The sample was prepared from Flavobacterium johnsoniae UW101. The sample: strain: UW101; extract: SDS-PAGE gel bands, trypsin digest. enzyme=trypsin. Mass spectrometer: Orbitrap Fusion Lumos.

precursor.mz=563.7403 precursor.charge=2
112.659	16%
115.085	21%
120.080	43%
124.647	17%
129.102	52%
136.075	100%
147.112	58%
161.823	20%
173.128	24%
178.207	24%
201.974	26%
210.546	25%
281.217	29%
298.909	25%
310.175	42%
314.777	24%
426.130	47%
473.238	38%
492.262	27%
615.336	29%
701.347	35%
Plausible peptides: {"M[Oxidation]DYIDYYK": "very high"}
Mods: oxidation on M1; Elemental formula: C52H71N9O17S; Monoisotopic mass: 1125.4689 Da; Precursor mass error: -2.5 ppm; Intensity explained: 52%; Species: Flavobacterium johnsoniae; Precursor neutral mass: 1125.466 Da; Residues whose order the peaks leave open: M1-Y3, I4-D5
Ion assignments:
- 129.102: y1-18
- 136.075: Imm-Y
- 147.112: y1
- 310.175: y2
- 426.130: b3
- 473.238: y3
- 701.347: y5